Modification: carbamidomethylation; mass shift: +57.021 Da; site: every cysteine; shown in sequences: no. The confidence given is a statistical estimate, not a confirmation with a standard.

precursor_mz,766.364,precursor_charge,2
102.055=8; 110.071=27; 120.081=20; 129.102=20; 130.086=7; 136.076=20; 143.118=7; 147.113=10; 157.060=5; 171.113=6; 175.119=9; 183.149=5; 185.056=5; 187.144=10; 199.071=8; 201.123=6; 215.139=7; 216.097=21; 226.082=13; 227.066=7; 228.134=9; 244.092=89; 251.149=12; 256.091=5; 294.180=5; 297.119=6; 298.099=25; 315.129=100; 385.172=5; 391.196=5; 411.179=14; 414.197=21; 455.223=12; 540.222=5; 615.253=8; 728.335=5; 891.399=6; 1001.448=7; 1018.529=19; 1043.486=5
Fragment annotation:
455.223 → y4
615.253 → y5
728.335 → y6
891.399 → y7
244.092 → b2
315.129 → b3
414.197 → b4
1001.448 → y8-H2O
226.082 → b2-H2O
227.066 → b2-NH3
297.119 → b3-H2O
298.099 → b3-NH3
216.097 → a2
143.118 → internal AV-CO
171.113 → internal AV
228.134 → internal VQ
251.149 → internal HL
391.196 → internal VQY
411.179 → internal ICH
540.222 → internal CHLE
102.055 → imm. E
110.071 → imm. H
136.076 → imm. Y
Top candidate: NEAVVQYICHLEG (prob. 99%)
Chemical formula: C66H102N18O22S | Share of listed intensity explained: 74% | Precursor neutral mass: 1530.713 Da

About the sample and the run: The peptides result from digestion with trypsin. Source instrument: Q Exactive. Note that fragments of known charge are reported as if singly charged.